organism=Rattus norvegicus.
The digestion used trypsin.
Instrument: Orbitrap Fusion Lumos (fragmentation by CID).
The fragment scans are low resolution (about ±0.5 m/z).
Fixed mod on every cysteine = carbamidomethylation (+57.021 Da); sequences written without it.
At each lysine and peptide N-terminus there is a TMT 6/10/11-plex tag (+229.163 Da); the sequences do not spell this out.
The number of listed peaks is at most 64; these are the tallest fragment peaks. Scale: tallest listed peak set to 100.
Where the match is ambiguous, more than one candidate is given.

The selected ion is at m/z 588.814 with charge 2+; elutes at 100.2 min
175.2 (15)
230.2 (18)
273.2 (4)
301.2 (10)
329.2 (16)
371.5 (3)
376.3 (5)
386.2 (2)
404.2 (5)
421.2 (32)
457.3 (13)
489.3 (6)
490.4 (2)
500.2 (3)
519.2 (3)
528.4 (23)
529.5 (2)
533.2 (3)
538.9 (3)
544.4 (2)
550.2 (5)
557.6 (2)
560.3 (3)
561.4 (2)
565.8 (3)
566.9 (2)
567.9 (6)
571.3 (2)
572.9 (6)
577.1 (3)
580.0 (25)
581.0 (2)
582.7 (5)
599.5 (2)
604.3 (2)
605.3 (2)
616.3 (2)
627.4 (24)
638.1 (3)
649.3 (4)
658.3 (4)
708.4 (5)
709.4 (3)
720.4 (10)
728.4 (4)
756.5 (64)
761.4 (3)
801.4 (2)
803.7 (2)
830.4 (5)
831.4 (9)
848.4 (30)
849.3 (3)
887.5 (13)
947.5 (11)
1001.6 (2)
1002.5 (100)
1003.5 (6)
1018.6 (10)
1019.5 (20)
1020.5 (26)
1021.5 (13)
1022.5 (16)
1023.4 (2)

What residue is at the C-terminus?
R (arginine).

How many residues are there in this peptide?
It has 8 residues.

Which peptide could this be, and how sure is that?
VQAVEMDR
Estimated confidence: 99%

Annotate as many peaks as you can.
y1 175.2
y3 421.2
y4 550.2
y5 649.3
y6 720.4
y7 848.4
b1 329.2
b2 457.3
b3 528.4
b4 627.4
b5 756.5
b6 887.5
b7 1002.5
y2-NH3 273.2
y3-NH3 404.2
y4-NH3 533.2
y7-H2O 830.4
y7-NH3 831.4
a1 301.2
a4 599.5
a5 728.4
precursor-H2O++ 580.0
b3 M+1 529.5
y7 M+1 849.3
b7 M+1 1003.5

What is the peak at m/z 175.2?
The signal at m/z 175.2 corresponds to y1, namely the last residue (R), charge 1+.